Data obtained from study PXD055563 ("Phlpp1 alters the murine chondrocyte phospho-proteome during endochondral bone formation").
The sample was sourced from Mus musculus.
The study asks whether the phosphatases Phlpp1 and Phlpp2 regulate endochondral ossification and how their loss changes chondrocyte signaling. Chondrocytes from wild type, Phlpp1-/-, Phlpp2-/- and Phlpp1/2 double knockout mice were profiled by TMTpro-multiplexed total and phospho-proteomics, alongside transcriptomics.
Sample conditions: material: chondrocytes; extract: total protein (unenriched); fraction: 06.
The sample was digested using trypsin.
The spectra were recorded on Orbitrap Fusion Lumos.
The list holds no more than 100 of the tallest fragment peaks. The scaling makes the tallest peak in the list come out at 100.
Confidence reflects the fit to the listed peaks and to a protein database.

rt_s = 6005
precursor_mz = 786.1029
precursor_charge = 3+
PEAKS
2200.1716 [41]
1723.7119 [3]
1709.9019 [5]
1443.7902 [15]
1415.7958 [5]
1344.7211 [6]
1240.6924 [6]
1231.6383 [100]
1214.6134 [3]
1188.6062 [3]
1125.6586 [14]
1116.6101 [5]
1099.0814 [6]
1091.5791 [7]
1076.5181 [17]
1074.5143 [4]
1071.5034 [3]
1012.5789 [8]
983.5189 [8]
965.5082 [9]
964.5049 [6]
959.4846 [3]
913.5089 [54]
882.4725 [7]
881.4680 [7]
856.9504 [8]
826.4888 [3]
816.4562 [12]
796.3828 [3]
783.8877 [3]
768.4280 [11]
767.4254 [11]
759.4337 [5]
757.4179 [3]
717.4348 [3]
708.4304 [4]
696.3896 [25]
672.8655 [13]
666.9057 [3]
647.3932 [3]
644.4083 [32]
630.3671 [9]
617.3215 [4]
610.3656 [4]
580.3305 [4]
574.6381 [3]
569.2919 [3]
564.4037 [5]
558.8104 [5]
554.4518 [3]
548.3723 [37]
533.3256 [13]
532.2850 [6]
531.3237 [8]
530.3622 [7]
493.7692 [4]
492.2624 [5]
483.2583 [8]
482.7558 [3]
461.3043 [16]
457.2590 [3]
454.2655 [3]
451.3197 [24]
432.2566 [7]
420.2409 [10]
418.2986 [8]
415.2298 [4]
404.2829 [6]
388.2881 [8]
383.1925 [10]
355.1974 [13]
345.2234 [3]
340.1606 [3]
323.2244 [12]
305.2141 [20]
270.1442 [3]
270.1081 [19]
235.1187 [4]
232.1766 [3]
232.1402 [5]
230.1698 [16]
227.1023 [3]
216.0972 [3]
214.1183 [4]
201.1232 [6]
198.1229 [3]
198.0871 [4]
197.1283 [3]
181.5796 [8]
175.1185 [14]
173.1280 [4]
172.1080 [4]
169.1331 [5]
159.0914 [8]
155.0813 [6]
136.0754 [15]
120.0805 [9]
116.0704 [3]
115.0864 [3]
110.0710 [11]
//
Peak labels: y1 = 175.12, y2 = 232.14, y3 = 345.22, y4 = 432.26, y5 = 531.32, y6 = 644.41, y7 = 759.43, y8 = 816.46, y9 = 913.51, y9^2 = 457.26, y10 = 1012.58, y11 = 1125.66, y12 = 1240.69, y17 = 1709.90, b2 = 647.39, b7 = 1116.61, b7^2 = 558.81, b8 = 1231.64, b9 = 1344.72, b9^2 = 672.87, b10 = 1443.79, b13^2 = 856.95, y4-NH3 = 415.23, b2-NH3 = 630.37, b4-NH3 = 826.49, b8-NH3 = 1214.61, a10 = 1415.80, int(PGD) = 270.11, int(PVAS) = 355.20, int(PGDI) = 383.19, int(PGDIVS) = 569.29, Imm-W = 159.09, intact tag = 305.21
Putative peptide: (+304.21)-WRPVASDDIVPGDIVSIGR, probability 99%
PTMs: a TMTpro tag on the N-terminus
Formula: C99[13C]7H171N27[15N]2O31
Intensity explained: 46%
Bonds covered: 13 of 18
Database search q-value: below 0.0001
Taxon: Mus musculus